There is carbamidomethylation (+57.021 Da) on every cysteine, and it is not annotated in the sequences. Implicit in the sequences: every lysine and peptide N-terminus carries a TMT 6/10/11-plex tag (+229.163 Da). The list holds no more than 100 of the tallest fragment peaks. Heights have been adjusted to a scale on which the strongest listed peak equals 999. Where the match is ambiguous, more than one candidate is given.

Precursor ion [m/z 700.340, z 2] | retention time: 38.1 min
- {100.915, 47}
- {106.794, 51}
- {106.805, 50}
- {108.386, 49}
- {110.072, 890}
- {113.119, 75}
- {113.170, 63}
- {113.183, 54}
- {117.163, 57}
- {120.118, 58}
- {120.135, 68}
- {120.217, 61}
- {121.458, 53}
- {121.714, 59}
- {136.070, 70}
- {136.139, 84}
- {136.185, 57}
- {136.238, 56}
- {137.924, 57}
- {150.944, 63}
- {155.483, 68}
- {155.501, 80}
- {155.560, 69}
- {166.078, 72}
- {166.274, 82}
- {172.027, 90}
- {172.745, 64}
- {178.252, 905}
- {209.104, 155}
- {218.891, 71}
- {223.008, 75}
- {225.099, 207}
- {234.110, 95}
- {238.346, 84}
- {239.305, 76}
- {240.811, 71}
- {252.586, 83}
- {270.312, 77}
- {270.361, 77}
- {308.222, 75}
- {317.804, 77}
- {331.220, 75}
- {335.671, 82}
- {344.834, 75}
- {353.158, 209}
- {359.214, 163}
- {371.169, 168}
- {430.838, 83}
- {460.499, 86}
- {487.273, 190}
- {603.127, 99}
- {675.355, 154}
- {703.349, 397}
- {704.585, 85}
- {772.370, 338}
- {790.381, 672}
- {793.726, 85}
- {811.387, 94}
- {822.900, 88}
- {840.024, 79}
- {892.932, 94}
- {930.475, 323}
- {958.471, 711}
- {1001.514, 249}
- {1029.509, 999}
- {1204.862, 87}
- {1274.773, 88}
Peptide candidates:
  EQSESPAAHSQ [0.99]
PTMs: only the fixed ones
Theoretical neutral mass: 1398.6578 Da
Matched intensity: 57%
Backbone bonds with an ion: 7 of 10
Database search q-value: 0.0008
From protein: IstB domain protein ATP-binding protein (Dhaf_2785, B8FX90)
Position in protein: 21-31
Organism: Desulfitobacterium hafniense
Precursor neutral mass: 1398.665 Da
Termini: one end was not made by the enzyme
Interpreted peaks:
m/z 110.07: Imm-H
m/z 209.10: int AH
m/z 225.10: int HS
m/z 234.11: y2
m/z 331.22: a1
m/z 353.16: y3-H2O
m/z 359.21: b1
m/z 371.17: y3
m/z 487.27: b2
m/z 675.36: a4
m/z 703.35: b4
m/z 772.37: b5-H2O
m/z 790.38: b5
m/z 930.48: a7
m/z 958.47: b7
m/z 1001.51: a8
m/z 1029.51: b8

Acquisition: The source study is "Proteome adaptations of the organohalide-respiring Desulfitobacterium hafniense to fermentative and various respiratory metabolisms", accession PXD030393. Taxon: Desulfitobacterium hafniense DCB-2. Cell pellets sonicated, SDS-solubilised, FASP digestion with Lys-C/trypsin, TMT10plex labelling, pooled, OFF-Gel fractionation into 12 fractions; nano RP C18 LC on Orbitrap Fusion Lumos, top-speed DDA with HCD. Enzyme used for proteolysis: trypsin. These are HCD spectra acquired on Orbitrap Fusion Lumos.